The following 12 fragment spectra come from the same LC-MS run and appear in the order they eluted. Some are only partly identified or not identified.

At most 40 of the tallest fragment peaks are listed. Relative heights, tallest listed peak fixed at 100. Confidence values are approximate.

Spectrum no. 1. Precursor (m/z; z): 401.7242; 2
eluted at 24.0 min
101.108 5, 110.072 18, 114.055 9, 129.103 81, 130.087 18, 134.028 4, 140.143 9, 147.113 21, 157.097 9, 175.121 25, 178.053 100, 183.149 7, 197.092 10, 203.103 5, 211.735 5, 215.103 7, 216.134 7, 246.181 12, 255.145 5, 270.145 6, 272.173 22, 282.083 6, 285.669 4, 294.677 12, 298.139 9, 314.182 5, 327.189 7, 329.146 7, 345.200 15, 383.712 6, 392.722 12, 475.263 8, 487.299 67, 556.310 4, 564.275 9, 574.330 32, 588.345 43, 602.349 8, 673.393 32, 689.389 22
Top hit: (ac)-ATTSKPR, favoured, 80%
Annotated peaks: 101.108 = Imm-K, 114.055 = b1, 175.121 = y1, 197.092 = b2-H2O, 215.103 = b2, 255.145 = y2-NH3, 272.173 = y2, 285.669 = y5-H2O 2+, 294.677 = y5 2+, 298.139 = b3-H2O, 345.200 = y6 2+, 392.722 = p-H2O 2+, 487.299 = y4, 588.345 = y5, 689.389 = y6

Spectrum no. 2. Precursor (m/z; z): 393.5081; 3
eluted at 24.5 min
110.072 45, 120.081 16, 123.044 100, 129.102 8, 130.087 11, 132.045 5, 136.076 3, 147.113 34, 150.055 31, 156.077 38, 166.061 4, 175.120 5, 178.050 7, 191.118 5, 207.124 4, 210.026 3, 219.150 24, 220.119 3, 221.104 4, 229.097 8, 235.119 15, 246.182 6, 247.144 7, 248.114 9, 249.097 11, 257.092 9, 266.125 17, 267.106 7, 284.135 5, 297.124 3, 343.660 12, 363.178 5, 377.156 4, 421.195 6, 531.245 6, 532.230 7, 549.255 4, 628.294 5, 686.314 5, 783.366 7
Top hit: no peptide assigned

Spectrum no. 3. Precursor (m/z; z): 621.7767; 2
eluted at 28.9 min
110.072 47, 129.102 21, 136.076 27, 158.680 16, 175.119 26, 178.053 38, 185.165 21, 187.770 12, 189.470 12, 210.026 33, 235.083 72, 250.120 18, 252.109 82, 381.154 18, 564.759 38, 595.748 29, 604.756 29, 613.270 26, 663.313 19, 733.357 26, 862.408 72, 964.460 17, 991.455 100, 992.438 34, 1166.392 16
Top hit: NHEEEMNALR, favoured, 80%
Annotated peaks: 110.072 = Imm-H, 175.119 = y1, 235.083 = b2-NH3, 252.109 = b2, 381.154 = b3, 564.759 = y9 2+, 613.270 = p-NH3 2+, 862.408 = y7, 991.455 = y8

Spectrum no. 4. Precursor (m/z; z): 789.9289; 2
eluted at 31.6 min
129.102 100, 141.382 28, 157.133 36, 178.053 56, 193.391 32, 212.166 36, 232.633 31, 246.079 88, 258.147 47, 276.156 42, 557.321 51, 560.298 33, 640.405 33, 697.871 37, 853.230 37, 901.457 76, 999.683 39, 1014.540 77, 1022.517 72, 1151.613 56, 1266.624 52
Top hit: AIKDHLETNPALEK, secure, 99%
Elemental formula: C69H115N19O23; Backbone bonds with an ion: 8 of 13; Residues the ladder does not order: A1-I2, E7-N9, A11-L12, E13-K14
Annotated peaks: 129.102 = y1-H2O, 157.133 = a2, 258.147 = y2-H2O, 276.156 = y2, 557.321 = y5, 560.298 = b10 2+, 697.871 = y12 2+, 901.457 = y8, 1014.540 = y9, 1022.517 = b9, 1151.613 = y10, 1266.624 = y11

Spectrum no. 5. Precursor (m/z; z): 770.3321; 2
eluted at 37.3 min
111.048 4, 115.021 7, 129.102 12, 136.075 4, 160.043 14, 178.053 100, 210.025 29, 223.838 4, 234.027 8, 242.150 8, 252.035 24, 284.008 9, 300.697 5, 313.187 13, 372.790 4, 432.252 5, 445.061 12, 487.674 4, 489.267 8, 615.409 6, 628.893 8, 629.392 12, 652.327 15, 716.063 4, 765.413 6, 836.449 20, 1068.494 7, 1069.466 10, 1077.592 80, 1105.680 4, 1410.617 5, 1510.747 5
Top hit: unknown

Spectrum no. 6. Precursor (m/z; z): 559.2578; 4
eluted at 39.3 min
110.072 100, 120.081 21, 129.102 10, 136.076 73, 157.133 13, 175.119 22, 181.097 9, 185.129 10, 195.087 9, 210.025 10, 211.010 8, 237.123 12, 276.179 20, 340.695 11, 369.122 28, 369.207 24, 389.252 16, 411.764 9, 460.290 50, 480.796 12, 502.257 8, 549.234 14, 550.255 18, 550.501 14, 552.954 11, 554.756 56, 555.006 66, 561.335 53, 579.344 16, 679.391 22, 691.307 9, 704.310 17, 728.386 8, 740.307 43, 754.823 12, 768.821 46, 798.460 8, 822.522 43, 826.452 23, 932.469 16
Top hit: not identified

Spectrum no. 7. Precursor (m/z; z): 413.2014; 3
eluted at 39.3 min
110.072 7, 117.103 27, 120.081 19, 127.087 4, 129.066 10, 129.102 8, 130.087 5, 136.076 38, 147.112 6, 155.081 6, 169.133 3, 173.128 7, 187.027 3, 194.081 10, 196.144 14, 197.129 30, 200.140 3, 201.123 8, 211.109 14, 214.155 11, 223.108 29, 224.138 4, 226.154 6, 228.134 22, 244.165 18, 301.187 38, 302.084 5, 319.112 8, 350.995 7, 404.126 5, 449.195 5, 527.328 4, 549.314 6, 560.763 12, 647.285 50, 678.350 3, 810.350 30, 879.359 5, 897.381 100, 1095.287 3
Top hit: unknown

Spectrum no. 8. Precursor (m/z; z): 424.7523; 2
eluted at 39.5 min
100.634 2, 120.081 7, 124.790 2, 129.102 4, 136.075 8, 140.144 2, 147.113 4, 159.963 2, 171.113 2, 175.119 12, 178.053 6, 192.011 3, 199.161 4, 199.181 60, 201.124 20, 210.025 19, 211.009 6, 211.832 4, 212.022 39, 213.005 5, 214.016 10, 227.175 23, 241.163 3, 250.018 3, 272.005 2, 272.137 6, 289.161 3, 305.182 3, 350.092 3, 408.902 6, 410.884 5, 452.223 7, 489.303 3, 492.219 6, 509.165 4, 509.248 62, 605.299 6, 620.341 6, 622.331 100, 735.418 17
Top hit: LLIGYNR, uncertain, 40%; else IIIGYNR, uncertain, 40%; else ILIGYNR, outside chance, 15%
Mass alone cannot separate the I and L versions.
Annotated peaks for the first candidate: 136.075 = Imm-Y, 171.113 = int(IG), 175.119 = y1, 199.181 = a2, 227.175 = b2, 272.137 = y2-NH3, 289.161 = y2, 452.223 = y3, 492.219 = y4-NH3, 509.248 = y4, 605.299 = y5-NH3, 622.331 = y5, 735.418 = y6

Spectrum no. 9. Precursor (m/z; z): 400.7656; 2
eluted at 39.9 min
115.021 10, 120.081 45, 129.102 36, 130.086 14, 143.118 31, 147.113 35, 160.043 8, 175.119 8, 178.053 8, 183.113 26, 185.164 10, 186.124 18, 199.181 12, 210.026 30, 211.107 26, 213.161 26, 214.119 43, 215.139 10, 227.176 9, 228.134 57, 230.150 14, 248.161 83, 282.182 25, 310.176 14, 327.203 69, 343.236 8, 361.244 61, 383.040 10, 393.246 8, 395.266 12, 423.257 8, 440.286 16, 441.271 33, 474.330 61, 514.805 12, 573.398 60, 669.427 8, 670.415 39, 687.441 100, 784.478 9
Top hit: INVLLTK, probable, 95%
Elemental formula: C37H69N9O10; Backbone bonds with an ion: 6 of 6; Residues the ladder does not order: none
Annotated peaks: 129.102 = y1-H2O, 130.086 = y1-NH3, 147.113 = y1, 185.164 = int(VL-CO), 186.124 = int(NV-CO), 199.181 = int(LL-CO), 211.107 = b2-NH3, 213.161 = int(VL), 214.119 = int(NV), 215.139 = int(LT), 227.176 = int(LL), 228.134 = b2, 230.150 = y2-H2O, 248.161 = y2, 310.176 = b3-NH3, 327.203 = b3, 343.236 = y3-H2O, 361.244 = y3, 423.257 = b4-NH3, 440.286 = b4, 474.330 = y4, 573.398 = y5, 669.427 = y6-H2O, 670.415 = y6-NH3, 687.441 = y6

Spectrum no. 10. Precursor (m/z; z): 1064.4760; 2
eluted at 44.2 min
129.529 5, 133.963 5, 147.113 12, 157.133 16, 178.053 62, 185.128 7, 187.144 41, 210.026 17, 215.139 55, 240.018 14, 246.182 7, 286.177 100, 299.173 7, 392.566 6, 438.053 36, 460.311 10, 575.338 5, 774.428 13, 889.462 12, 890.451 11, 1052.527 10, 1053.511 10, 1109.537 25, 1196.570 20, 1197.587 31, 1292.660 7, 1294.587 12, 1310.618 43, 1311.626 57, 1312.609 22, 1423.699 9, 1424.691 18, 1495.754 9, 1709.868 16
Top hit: unassigned

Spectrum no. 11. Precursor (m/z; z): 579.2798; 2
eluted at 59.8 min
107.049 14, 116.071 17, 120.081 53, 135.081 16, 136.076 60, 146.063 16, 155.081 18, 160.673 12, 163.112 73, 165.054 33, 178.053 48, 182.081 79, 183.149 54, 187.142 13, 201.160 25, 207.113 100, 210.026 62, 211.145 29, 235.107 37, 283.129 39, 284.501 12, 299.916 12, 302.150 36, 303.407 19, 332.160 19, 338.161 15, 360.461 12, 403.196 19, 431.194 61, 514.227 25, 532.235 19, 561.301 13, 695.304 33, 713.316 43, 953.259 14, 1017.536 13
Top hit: SFPLPGFETY, probable, 90%
Elemental formula: C57H76N10O16; Backbone bonds with an ion: 5 of 9; Residues the ladder does not order: S1-F2, P5-E8
Annotated peaks: 120.081 = Imm-F, 136.076 = Imm-Y, 182.081 = y1, 207.113 = a2, 235.107 = b2, 283.129 = y2, 302.150 = int(PGF), 332.160 = b3, 431.194 = int(PGFE), 695.304 = y6-H2O, 713.316 = y6

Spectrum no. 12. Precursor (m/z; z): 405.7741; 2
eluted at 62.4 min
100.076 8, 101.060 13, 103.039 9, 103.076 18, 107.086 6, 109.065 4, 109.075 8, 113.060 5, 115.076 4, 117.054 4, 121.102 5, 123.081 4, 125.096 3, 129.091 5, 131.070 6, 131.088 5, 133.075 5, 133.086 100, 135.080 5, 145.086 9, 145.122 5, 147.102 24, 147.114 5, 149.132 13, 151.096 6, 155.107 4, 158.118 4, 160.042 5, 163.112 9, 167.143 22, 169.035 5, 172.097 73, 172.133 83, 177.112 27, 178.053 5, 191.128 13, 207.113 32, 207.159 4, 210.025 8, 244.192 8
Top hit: unassigned

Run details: Protein digestion was performed with trypsin. The mass spectrometer used was Q Exactive, with HCD as the fragmentation method.